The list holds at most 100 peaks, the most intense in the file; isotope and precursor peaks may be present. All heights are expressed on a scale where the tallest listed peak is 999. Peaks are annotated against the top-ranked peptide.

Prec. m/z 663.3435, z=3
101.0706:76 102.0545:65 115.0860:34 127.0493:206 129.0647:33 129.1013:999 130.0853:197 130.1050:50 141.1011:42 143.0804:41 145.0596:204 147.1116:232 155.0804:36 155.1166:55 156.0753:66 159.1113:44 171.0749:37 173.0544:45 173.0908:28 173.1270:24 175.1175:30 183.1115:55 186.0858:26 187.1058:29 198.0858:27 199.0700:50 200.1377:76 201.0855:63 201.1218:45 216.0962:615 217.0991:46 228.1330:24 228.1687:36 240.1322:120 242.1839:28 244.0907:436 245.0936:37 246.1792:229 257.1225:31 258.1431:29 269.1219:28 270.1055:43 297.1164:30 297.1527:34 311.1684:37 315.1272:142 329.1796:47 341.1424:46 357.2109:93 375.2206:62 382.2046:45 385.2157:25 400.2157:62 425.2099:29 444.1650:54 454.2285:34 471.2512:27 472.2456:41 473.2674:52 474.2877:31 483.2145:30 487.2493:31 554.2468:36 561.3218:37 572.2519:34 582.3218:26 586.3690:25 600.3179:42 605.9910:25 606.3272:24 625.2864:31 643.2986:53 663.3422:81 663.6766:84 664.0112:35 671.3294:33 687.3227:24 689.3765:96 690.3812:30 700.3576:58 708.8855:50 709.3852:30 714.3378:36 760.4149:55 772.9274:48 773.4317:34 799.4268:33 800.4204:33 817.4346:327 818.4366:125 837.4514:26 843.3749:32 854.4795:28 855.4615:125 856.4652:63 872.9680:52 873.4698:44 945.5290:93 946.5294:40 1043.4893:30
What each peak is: 129.1013 is y1-H2O | 216.0962 is a2 | 244.0907 is b2 | 817.4346 is y9 | 147.1116 is y1 | 246.1792 is y2 | 145.0596 is a1 | 130.0853 is y1-NH3 | 315.1272 is b3 | 818.4366 is y9 isotope | 240.1322 is EK-H2O internal | 689.3765 is y7 | 945.5290 is y10 | 357.2109 is y3-H2O | 663.6766 is p+++ isotope | 663.3422 is p+++ | 200.1377 is KA internal | 101.0706 is GA-CO internal | 102.0545 is immonium E | 201.0855 is AE internal | 400.2157 is y9-H2O++ | 375.2206 is y3 | 183.1115 is SL-H2O internal | 760.4149 is y8 | 444.1650 is b4 | 643.2986 is b6 | 872.9680 is y18++ | 473.2674 is y10++ | 130.1050 is y1-H2O isotope | 708.8855 is y15++ | 772.9274 is y16++ | 329.1796 is AEK internal | 217.0991 is a2 isotope | 173.0544 is b1 | 201.1218 is SL internal | 159.1113 is SV-CO internal | 873.4698 is y18++ isotope | 143.0804 is AA internal | 946.5294 is y10 isotope | 311.1684 is AEK-H2O internal | 245.0936 is b2 isotope | 561.3218 is y5 | 228.1687 is y2-H2O | 714.3378 is b7 | 554.2468 is b5-H2O | 664.0112 is p+++ 2nd isotope | 115.0860 is AA-CO internal | 773.4317 is y16++ isotope | 129.0647 is GA internal | 799.4268 is y9-H2O | 843.3749 is b8 | 257.1225 is GAGA internal | 625.2864 is b6-H2O | 474.2877 is y4 | 297.1164 is b3-H2O | 1043.4893 is b10 | 709.3852 is y15++ isotope | 690.3812 is y7 isotope | 187.1058 is SV internal | 258.1431 is EK internal | 242.1839 is LK internal | 173.0908 is AE-CO internal | 186.0858 is GAG internal | 837.4514 is y17++ | 605.9910 is y19+++ | 606.3272 is y19+++ isotope | 173.1270 is SL-CO internal
ID: [Carbamidomethyl]-DAAEKAAESLKGAGASVEVK
Assignment confidence: 85%
Matched intensity: 81% | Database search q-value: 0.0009 | From protein: Large ribosomal subunit protein bL12 (rplL, P41102) | Protein's organism: Streptomyces coelicolor | Observed mass: 1987.009 Da

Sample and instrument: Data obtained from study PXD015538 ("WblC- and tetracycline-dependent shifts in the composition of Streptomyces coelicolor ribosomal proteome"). Species: Streptomyces coelicolor A3(2). Sample conditions: strain: A3(2); material: 70S ribosome fraction; genotype: wblC deletion mutant; treatment: tetracycline; dose: 0.25 µg/ml; time: 2 h. The digestion used trypsin. The peptide ions were fragmented by HCD; the mass spectrometer was Q Exactive.